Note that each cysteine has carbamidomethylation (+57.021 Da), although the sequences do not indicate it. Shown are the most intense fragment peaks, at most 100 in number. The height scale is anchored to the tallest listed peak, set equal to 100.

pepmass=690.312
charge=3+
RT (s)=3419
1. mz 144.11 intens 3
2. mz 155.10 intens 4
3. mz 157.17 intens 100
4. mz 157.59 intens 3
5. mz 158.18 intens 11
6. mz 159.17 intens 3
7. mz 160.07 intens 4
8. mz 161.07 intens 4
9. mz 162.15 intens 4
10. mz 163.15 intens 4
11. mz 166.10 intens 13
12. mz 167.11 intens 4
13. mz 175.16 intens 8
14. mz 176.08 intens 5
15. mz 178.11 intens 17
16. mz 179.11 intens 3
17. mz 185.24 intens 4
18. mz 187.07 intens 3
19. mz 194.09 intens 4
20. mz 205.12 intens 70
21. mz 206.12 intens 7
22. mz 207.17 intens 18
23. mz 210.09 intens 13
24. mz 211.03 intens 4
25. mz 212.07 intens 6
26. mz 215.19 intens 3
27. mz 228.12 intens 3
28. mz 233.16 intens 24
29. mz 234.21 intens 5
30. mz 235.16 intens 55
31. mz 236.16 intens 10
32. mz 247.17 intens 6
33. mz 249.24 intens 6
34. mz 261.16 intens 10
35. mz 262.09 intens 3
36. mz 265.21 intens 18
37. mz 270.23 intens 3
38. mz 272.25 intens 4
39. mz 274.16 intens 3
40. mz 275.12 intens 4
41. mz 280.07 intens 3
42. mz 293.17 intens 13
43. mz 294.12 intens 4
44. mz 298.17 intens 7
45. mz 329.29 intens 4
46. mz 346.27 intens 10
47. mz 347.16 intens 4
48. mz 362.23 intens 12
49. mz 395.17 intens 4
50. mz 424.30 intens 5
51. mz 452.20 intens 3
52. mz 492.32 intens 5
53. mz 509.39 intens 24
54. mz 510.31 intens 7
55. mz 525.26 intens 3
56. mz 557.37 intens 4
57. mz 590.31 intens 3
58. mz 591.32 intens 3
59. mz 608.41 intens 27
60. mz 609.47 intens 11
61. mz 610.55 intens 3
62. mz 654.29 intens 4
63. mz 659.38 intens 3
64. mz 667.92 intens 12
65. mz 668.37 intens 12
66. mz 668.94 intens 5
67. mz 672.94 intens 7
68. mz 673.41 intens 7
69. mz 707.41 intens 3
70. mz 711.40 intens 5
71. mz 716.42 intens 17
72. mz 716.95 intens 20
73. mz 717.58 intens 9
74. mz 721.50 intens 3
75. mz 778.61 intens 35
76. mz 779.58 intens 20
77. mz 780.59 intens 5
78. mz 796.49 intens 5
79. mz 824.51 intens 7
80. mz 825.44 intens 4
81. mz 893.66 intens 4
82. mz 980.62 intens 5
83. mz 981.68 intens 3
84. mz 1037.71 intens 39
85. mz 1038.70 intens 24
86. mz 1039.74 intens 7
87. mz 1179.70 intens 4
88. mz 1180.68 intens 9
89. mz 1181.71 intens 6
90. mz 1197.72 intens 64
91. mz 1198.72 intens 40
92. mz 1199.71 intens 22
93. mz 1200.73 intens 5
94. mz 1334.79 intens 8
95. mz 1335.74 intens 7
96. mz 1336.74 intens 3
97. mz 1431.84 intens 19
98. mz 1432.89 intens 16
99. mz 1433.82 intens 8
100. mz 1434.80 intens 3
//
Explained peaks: 157.17 is y1-H2O | 175.16 is y1 | 205.12 is a2 | 215.19 is b2-H2O | 233.16 is b2 | 272.25 is y2-NH3 | 329.29 is y3-NH3 | 346.27 is y3 | 362.23 is b3 | 492.32 is y4-NH3 | 509.39 is y4 | 510.31 is y4 13C | 525.26 is b4 | 608.41 is y5 | 609.47 is y5 13C | 667.92 is y12 2+ | 716.42 is y13 2+ | 721.50 is y6 | 778.61 is y7 | 779.58 is y7 13C | 893.66 is y8 | 980.62 is y9 | 981.68 is y9 13C | 1037.71 is y10 | 1038.70 is y10 13C | 1180.68 is y11-NH3 | 1181.71 is y11-NH3 13C | 1197.72 is y11 | 1198.72 is y11 13C | 1334.79 is y12 | 1335.74 is y12 13C | 1431.84 is y13 | 1432.89 is y13 13C
Candidate sequences:
1) TMEYLPHCGSDGIVYGNR, weak, 50%
2) TMEYIPHCGSDGIVYGNR, weak, 50%
The I/L forms fit the peaks equally well.

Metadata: The digestion used trypsin. Method used for fragmentation: HCD. Low-resolution MS/MS; allow 0.5 m/z on fragment masses.